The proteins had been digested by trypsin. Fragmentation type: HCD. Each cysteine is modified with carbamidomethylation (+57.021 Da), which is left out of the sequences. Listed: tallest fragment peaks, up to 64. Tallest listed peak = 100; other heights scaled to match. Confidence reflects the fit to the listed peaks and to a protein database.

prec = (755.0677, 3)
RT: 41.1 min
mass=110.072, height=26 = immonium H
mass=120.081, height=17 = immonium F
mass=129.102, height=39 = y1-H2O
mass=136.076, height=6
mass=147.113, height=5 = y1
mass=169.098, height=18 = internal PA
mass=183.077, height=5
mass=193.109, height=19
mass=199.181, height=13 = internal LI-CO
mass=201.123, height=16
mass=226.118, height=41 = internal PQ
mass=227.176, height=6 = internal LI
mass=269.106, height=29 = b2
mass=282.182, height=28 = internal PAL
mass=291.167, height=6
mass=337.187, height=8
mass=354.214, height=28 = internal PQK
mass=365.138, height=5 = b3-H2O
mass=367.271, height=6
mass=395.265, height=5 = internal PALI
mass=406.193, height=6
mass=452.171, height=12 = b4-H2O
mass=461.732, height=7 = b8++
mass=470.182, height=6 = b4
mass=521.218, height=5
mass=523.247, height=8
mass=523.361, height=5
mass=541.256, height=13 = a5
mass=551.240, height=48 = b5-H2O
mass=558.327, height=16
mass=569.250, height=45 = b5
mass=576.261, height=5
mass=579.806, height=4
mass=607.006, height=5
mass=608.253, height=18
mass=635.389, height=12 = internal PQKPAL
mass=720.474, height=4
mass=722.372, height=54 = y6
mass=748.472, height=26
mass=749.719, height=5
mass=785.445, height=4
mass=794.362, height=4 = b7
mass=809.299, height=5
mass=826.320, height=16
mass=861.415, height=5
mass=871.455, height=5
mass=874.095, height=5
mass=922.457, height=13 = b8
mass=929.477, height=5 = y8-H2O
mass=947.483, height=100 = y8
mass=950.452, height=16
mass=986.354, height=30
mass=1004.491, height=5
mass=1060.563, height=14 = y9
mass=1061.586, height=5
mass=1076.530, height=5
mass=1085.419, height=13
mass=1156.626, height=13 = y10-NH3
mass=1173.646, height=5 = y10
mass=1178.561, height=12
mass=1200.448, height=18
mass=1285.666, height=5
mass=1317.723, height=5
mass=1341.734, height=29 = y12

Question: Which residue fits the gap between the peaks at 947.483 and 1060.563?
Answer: Peak-to-peak difference 113.080; matches leucine or isoleucine (L/I), residue mass 113.084.

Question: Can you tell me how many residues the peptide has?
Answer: Its length is 20 residues.

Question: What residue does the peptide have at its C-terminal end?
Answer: K, that is, lysine.

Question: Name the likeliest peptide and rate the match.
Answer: HMNSVPQKPALIPQPTFTEK (secure)

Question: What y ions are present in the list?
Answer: y1, y6, y8, y9, y10 and y12.

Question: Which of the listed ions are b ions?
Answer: b2, b4, b5, b7 and b8.

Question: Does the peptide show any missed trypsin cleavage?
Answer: No site was missed.

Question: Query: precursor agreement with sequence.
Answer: -0.8 ppm, based on a calculated m/z of 755.0683.